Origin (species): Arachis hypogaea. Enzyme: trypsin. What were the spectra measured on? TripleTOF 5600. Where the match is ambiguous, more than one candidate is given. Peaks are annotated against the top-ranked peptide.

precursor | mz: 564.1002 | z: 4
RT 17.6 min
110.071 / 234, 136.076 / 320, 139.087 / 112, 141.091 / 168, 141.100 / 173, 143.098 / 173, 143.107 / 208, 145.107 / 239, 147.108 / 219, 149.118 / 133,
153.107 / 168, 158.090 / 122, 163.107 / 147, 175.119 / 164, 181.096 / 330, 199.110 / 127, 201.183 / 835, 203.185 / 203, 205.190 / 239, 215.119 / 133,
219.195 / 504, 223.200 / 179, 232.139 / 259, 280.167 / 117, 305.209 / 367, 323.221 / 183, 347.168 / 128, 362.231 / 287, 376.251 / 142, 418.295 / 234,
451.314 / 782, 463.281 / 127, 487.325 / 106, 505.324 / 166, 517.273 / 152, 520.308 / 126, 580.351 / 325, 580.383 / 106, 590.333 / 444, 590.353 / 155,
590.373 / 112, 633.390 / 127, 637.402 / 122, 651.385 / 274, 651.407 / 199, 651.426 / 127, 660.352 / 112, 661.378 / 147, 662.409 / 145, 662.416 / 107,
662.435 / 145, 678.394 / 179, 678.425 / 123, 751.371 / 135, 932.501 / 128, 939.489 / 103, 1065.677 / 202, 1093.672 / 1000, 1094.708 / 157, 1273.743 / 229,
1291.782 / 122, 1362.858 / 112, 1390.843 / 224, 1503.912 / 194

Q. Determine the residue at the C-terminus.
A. Lysine, K.

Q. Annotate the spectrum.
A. cleaved tag 305.209, b1 362.231, y1 451.314, y2 580.351, b3 590.353, y3-H2O 633.390, b7-H2O^2+ 637.402, y3 651.407, b4 661.378, a5 1065.677, b5 1093.672, b7-H2O 1273.743, b7 1291.782, b8 1390.843, b9 1503.912

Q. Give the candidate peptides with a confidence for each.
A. [iTRAQ8plex]-GLDAK[iTRAQ8plex]PTVLVAEK[iTRAQ8plex] (prob. 0.99)

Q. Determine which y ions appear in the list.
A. y1, y2 and y3.

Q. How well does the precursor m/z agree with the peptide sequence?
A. The calculated m/z comes out at 564.1041, for an error of -6.9 ppm.

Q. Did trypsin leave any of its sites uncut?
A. Zero.

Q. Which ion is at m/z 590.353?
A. m/z 590.353: b3, the first 3 residues (GLD), charge 1+.